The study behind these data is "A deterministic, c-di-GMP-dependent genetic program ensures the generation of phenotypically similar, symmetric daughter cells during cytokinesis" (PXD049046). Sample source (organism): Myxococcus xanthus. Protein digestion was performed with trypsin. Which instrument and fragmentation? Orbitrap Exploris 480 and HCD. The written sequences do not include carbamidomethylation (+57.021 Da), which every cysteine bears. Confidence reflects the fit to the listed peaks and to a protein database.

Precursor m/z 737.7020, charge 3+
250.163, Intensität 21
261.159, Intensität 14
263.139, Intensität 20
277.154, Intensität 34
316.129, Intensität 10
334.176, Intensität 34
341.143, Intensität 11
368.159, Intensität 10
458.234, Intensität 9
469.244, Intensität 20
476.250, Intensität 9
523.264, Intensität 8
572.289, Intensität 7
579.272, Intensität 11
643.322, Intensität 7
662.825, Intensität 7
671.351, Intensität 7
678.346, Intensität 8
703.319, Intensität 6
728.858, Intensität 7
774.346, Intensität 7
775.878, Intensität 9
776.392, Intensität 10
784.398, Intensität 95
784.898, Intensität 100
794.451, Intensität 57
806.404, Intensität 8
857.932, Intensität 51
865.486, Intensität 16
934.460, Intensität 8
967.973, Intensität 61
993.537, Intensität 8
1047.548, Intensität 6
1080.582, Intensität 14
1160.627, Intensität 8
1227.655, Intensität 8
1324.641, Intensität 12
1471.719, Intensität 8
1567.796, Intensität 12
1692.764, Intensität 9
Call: YIGYFPENFSQAPPRAEPK
ID confidence: 99%
Close rivals: nothing close
Modified residues: none | Theoretical neutral mass: 2210.0797 Da | Explained intensity: 69% | Bond coverage: 10 of 18 | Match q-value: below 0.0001 | Source protein: Acyl-CoA carboxylase subunit beta (HNV28_13070, A0A7Y4MRA0) | Position in protein: 236-254 | Taxon: Myxococcus xanthus | Precursor neutral mass: 2210.084 Da | Order not fixed by the main ion series: Y1-I2, P6-E7, P13-K19
Assignments:
y14^2 iso1: 784.898
y14^2: 784.398
y17^2: 967.973
y7: 794.451
y15^2: 857.932
b3: 334.176
b2: 277.154
y8: 865.486
y10: 1080.582
y14: 1567.796
internal PEN: 341.143
internal GYF: 368.159
y14-NH3^2: 775.878
y11: 1227.655
y9: 993.537
y12^2: 671.351